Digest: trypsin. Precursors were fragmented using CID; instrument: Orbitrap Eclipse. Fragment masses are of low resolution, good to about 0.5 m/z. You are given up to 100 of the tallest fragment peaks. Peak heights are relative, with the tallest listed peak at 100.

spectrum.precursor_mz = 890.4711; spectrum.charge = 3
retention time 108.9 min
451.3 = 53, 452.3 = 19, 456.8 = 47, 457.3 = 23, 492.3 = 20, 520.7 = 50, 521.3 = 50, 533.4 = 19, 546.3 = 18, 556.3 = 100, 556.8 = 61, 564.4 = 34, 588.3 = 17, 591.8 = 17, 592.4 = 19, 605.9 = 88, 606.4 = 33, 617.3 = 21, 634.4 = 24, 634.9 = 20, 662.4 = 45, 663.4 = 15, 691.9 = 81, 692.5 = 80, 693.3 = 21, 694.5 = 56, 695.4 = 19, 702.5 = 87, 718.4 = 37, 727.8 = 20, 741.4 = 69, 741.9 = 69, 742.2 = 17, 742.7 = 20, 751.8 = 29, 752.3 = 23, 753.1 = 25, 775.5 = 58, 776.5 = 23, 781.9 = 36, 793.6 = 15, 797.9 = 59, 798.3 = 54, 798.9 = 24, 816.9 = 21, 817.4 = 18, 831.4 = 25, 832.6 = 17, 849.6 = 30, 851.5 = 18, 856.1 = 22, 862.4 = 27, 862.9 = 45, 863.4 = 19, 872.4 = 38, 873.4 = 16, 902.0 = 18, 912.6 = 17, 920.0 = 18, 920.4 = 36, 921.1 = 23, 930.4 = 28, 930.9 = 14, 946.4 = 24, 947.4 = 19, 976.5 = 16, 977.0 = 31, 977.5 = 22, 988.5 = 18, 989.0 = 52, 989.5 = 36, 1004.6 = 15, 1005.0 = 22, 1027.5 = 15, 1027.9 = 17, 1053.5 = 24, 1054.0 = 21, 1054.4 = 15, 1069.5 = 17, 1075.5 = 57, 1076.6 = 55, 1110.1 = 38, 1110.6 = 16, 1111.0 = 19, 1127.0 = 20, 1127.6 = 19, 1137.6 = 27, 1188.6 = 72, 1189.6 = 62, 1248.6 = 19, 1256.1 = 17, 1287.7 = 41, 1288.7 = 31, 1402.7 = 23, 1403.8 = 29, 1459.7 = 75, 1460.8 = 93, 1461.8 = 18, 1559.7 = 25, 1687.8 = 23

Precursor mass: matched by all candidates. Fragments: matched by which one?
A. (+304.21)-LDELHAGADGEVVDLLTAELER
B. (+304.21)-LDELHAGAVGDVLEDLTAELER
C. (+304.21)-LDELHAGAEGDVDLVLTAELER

(+304.21)-LDELHAGAVGDVLEDLTAELER, option B.

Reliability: confident, 99%
What each peak is: b5^2+ 456.8, b6^2+ 492.3, b7^2+ 520.7, b2 533.4, y4 546.3, b8^2+ 556.3, b9^2+ 605.9, y5 617.3, a3 or b10^2+ 634.4, b3 662.4, b3 M+1 663.4, b11^2+ 691.9, y6 718.4, b12^2+ 741.4, b4 775.5, b4 M+1 776.5, b13^2+ 797.9, y7 831.4, b14^2+ 862.9, b5 912.6, b15^2+ 920.4, y8 946.4, b16^2+ 977.0, y19^2+ 1005.0, y9 1075.5, b19^2+ 1127.6, y10 1188.6, y10 M+1 1189.6, b21^2+ 1248.6, y11 1287.7, y11 M+1 1288.7, y12 1402.7, y13 1459.7